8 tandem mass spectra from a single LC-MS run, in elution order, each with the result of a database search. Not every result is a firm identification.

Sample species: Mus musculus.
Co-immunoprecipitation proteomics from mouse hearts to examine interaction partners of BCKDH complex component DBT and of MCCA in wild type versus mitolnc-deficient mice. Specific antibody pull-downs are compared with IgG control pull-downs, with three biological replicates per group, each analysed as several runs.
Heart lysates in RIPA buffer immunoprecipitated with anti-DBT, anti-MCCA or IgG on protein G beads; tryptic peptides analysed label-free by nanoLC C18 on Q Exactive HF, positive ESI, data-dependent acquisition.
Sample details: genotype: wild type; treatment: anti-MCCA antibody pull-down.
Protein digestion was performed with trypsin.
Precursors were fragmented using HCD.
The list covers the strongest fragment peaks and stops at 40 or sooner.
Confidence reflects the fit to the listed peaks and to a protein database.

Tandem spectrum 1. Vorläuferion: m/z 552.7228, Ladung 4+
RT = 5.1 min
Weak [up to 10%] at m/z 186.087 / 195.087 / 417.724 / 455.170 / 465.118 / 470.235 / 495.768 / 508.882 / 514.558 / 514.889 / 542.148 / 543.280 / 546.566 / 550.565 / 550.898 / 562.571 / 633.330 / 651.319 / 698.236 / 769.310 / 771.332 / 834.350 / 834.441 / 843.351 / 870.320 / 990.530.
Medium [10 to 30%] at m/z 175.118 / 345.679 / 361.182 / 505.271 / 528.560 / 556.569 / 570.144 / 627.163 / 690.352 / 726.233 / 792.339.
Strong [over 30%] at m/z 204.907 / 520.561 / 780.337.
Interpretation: unidentified

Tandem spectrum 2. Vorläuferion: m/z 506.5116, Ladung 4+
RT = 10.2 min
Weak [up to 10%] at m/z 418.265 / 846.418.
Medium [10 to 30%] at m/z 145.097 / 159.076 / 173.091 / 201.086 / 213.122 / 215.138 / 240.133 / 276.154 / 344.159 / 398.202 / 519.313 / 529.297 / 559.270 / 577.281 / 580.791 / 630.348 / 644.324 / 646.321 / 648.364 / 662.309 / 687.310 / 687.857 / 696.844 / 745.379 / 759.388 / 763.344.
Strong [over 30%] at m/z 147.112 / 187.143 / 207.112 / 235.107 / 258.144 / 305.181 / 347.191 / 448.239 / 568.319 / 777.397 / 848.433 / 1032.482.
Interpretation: no peptide assigned

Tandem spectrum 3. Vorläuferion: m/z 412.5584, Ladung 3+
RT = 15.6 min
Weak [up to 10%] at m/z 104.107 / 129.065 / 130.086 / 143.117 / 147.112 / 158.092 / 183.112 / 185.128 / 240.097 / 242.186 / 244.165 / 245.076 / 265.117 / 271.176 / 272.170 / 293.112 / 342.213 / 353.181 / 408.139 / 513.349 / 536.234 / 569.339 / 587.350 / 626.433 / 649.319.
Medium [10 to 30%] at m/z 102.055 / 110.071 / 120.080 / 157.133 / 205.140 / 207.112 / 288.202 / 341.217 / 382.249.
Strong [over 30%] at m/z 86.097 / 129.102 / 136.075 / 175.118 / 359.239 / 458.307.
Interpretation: NMLFQGSVALR (low)
Fragment annotation: y3 359.239; imm L/I 86.097; y1 175.118; y4 458.307; y2 288.202; internal AL-CO 157.133; imm F 120.080; y2-NH3 271.176; y1-NH3 158.092; internal AL 185.128; y3-NH3 342.213

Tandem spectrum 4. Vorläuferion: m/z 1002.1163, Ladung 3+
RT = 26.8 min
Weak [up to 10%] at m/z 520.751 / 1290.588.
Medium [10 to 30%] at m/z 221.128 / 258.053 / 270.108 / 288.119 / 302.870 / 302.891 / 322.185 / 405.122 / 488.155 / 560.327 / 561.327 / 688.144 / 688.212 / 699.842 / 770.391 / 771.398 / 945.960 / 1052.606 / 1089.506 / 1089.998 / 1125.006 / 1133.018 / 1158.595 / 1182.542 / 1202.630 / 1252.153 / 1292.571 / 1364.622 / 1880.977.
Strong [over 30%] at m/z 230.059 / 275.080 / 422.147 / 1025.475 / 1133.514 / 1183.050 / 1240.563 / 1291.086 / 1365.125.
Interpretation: no confident match

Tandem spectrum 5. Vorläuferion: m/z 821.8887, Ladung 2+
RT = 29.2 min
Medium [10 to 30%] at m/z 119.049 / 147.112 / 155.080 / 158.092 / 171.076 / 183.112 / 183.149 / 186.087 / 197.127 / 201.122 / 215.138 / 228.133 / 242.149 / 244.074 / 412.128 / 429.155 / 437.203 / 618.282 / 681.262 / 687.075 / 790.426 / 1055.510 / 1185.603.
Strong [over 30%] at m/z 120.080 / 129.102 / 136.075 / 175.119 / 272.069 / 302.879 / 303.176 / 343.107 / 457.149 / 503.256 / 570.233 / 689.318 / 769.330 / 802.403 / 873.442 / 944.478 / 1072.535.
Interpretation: no peptide assigned

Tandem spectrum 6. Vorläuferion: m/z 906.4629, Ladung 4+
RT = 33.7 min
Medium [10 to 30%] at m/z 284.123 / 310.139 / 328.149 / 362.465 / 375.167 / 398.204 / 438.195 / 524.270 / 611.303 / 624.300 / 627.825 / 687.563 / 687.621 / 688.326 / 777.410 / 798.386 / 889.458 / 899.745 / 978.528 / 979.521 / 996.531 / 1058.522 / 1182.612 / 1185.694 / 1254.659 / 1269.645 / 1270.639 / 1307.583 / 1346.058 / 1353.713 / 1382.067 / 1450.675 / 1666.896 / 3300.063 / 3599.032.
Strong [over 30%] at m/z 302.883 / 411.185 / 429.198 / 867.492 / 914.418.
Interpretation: unidentified

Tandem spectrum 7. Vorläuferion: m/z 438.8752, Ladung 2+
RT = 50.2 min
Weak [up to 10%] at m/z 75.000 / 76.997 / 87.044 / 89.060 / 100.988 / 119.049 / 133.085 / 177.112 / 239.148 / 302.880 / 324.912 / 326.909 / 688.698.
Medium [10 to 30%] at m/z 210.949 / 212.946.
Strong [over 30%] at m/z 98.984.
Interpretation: unknown

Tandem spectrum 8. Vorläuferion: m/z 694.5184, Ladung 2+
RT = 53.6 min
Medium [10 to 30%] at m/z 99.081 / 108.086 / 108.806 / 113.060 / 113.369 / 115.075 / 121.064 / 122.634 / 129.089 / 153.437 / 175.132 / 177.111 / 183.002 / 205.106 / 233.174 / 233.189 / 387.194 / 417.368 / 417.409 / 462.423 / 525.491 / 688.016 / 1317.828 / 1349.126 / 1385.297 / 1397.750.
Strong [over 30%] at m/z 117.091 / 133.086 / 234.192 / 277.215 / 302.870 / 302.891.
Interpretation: no peptide assigned